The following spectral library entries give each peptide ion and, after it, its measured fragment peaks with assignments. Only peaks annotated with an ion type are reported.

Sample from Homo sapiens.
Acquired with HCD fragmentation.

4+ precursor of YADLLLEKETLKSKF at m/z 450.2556
BEGIN PEAKS
102.055  19 "immonium E"
120.081  308 "immonium F"
136.076  1000 "immonium Y"
159.077  40 "internal-AD-CO"
166.086  39 "y1"
187.071  48 "internal-AD"
187.144  15 "internal-TL-CO"
198.124  29 "internal-KS-H2O"
199.181  123 "internal-LL-CO"
201.123  208 "internal-DL-CO"
207.113  161 "a2"
215.139  46 "internal-TL"
216.134  83 "internal-KS"
227.175  69 "internal-LL"
229.118  90 "internal-DL"
235.108  43 "b2"
240.133  70 "internal-EK-H2O"
242.186  14 "internal-LK"
243.134  30 "internal-LE"
258.146  17 "internal-EK"
294.182  48 "y2"
300.155  66 "internal-ADL"
342.202  26 "internal-DLL"
344.231  30 "internal-KSK"
350.134  69 "b3"
381.213  47 "y3"
413.240  21 "internal-ADLL"
435.223  18 "a4"
463.220  18 "b4"
482.274  21 "y8-NH3(2+)"
490.793  47 "y8(2+)"
500.274  18 "internal-LEKE"
509.309  54 "y4"
546.307  35 "y9-H2O(2+)"
555.313  58 "y9(2+)"
611.855  76 "y10(2+)"
622.395  18 "y5"
659.394  13 "y11-H2O(2+)"
668.399  59 "y11(2+)"
723.438  37 "y6"
834.476  16 "y7-H2O"
852.481  50 "y7"
980.573  35 "y8"
1109.622  22 "y9"
END PEAKS
Certainty: 0.99

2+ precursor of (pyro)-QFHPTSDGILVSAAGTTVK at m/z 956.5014
BEGIN PEAKS
199.108  26 "internal-PT"
235.117  27 "internal-HP"
246.181  75 "y2"
347.228  83 "y3"
368.172  349 "a3"
396.166  1000 "b3"
401.166  29 "internal-PTSD"
448.281  22 "y4"
505.296  87 "y5"
540.257  25 "b10(2+)"
576.331  94 "y6"
589.793  115 "b11(2+)"
594.267  46 "b5"
624.304  78 "b12-H2O(2+)"
647.372  83 "y7"
659.823  108 "b13-H2O(2+)"
681.306  23 "b6"
734.403  321 "y8"
758.914  185 "y16(2+)"
796.320  202 "b7"
818.439  147 "y17-H2O(2+)"
824.906  39 "b17-H2O(2+)"
827.440  34 "y17(2+)"
827.943  49 "y17(2+) M+1"
833.473  169 "y9"
853.352  123 "b8"
946.554  305 "y10"
966.428  285 "b9"
1079.513  278 "b10"
1116.652  252 "y12"
1178.582  248 "b11"
1231.677  151 "y13"
1318.705  240 "y14"
1407.671  39 "b14"
1419.756  101 "y15"
1498.806  87 "y16-H2O"
1516.821  955 "y16"
END PEAKS
Certainty: 0.99

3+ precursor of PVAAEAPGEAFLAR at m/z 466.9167
BEGIN PEAKS
112.087  16 "immonium R-NH3"
115.087  59 "internal-AA-CO"
120.081  296 "immonium F"
127.087  52 "internal-PG-CO"
141.102  24 "internal-AP-CO"
143.082  86 "internal-AA"
155.081  247 "internal-PG"
157.133  16 "internal-LA-CO"
158.093  53 "y1-NH3"
169.097  38 "internal-AP"
169.133  299 "a2"
173.092  36 "internal-AE-CO"
175.119  267 "y1"
185.128  18 "internal-LA"
187.072  26 "internal-GE"
191.118  88 "internal-AF-CO"
197.128  228 "b2"
201.087  100 "internal-AE"
219.113  69 "internal-AF"
226.119  24 "internal-APG"
229.130  91 "y2-NH3"
233.165  60 "internal-FL-CO"
246.156  275 "y2"
253.658  52 "y4(2+)"
258.108  40 "internal-GEA"
261.160  44 "internal-FL"
268.165  384 "b3"
272.124  146 "internal-AAE"
284.124  389 "internal-PGE"
298.140  25 "internal-EAP"
311.208  69 "a4"
332.197  40 "internal-AFL"
339.203  245 "b4"
342.212  61 "y3-NH3"
343.161  133 "internal-AAEA"
355.161  140 "internal-EAPG"
359.240  499 "y3"
369.176  20 "internal-AEAP"
421.730  83 "y8-H2O(2+)"
430.734  451 "y8(2+)"
450.231  112 "b5-H2O"
489.283  28 "y4-NH3"
502.230  19 "internal-PGEAF"
506.309  837 "y4"
511.287  151 "a6"
521.272  68 "b6-H2O"
539.282  681 "b6"
577.346  1000 "y5"
592.810  17 "y12-H2O(2+)"
688.376  48 "y6-H2O"
693.357  135 "b8"
706.388  351 "y6"
745.400  118 "y7-H2O"
763.409  982 "y7"
822.399  117 "b9"
842.447  22 "y8-H2O"
860.462  250 "y8"
893.437  58 "b10"
END PEAKS
Certainty: 0.99

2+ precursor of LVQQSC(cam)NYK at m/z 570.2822
BEGIN PEAKS
129.103  222 "y1-H2O"
130.087  89 "y1-NH3"
136.076  135 "immonium Y"
147.113  147 "y1"
185.165  1000 "a2"
213.160  271 "b2"
228.135  97 "internal-VQ"
248.070  17 "internal-SC(cam)"
257.125  79 "internal-QQ"
275.082  18 "internal-C(cam)N"
310.176  98 "y2"
341.219  61 "b3"
362.114  19 "internal-SC(cam)N"
407.193  35 "y3-NH3"
424.219  121 "y3"
584.254  120 "y4"
671.281  384 "y5"
781.325  32 "y6-H2O"
782.319  146 "y6-NH3"
799.336  240 "y6"
909.388  103 "y7-H2O"
910.376  414 "y7-NH3"
927.400  258 "y7"
1026.468  60 "y8"
END PEAKS
Certainty: 0.99

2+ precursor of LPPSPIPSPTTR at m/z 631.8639
BEGIN PEAKS
157.098  14 "internal-PS-CO"
175.120  18 "y1"
183.150  304 "a2"
185.093  45 "internal-PS"
195.115  18 "internal-PP"
211.145  204 "b2"
264.136  20 "internal-PPS-H2O"
282.146  93 "internal-PPS"
308.199  18 "b3"
329.681  22 "y6(2+)"
367.237  50 "a4"
395.231  84 "b4"
434.747  20 "y8(2+)"
469.259  20 "y9-H2O(2+)"
474.274  13 "y4"
492.286  18 "b5"
526.795  67 "y10(2+)"
566.315  20 "y11-H2O(2+)"
575.320  1000 "y11(2+)"
658.356  387 "y6"
771.439  21 "y7"
868.496  351 "y8"
1035.555  25 "y10-NH3"
1052.581  876 "y10"
1149.642  18 "y11"
END PEAKS
Certainty: 0.99